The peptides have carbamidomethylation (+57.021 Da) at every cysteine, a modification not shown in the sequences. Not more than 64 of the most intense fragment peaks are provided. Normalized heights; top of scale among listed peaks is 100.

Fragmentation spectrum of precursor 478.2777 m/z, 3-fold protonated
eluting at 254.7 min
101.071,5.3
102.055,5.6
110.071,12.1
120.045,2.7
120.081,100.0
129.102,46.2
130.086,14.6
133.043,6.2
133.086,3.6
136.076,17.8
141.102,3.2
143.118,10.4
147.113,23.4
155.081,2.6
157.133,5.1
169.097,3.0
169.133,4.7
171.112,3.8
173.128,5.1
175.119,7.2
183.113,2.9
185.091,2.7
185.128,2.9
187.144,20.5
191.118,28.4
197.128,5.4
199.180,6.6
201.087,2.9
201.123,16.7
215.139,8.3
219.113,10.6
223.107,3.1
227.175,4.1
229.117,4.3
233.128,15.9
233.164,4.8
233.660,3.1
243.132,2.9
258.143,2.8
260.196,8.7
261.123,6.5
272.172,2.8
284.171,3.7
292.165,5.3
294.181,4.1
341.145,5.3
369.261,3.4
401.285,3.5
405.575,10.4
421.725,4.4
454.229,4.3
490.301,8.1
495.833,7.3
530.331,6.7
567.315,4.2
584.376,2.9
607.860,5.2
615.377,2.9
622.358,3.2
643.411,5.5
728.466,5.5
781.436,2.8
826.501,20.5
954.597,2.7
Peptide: FAPYKPQDILLK
P(correct): 99%
Elemental formula: C70H109N15O17 | Bond coverage: 6 of 11 | Source protein: Protein TANC1 (TANC1, Q9C0D5) | Species: Homo sapiens
Peak identities:
immonium Q: 101.071
immonium F: 120.081
y1-H2O: 129.102
y1-NH3: 130.086
immonium Y: 136.076
internal AP-CO: 141.102
y1: 147.113
internal AP: 169.097
y3^2+: 187.144
a2: 191.118
internal IL-CO: 199.180
internal DI-CO: 201.123
b2: 219.113
internal IL: 227.175
internal DI: 229.117
internal PY-CO: 233.128
y2: 260.196
internal PY: 261.123
internal YK: 292.165
internal PQD: 341.145
y10^3+: 405.575
internal PQDI: 454.229
internal PQDIL: 567.315
y10^2+: 607.860
y7: 826.501
y8: 954.597

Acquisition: This sample is of Homo sapiens origin. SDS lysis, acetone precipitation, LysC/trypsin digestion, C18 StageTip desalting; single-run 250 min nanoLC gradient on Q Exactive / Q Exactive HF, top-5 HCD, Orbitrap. Sample conditions: material: cell line; strain: PEO4. Protease for the digest: trypsin. Fragmentation = HCD.